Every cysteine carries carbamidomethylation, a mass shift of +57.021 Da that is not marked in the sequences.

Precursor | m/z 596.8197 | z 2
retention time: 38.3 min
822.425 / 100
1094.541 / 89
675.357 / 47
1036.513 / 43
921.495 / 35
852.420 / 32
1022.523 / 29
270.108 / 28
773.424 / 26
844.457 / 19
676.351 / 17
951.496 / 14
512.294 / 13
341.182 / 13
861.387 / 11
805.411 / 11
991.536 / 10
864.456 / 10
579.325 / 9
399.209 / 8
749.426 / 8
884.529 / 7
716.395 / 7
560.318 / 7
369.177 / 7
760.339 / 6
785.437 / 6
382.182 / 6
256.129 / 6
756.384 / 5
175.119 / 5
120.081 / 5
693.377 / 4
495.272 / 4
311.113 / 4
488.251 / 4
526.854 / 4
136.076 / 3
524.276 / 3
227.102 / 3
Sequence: (fo)-VQQLYIASSR
Conf.: 0.20
Other contenders: AVLGLDSAGYAR, 0.10; other, 0.70
Observed mass: 1191.625 Da
Fragment assignments, assuming the first: 175.119 y1, 256.129 b2, 773.424 b6, 844.457 b7, 524.276 y9-H2O²⁺, 756.384 b6-NH3, 136.076 immonium Y

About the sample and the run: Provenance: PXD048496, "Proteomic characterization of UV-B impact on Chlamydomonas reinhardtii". The sample analysed here came from Chlamydomonas reinhardtii. The sample: material: cells, membrane-enriched pellet; treatment: UV-B; time: 16 h; medium: High Salt Medium. Digestion of the proteins employed trypsin. The mass spectrometer used for acquisition was Q Exactive HF.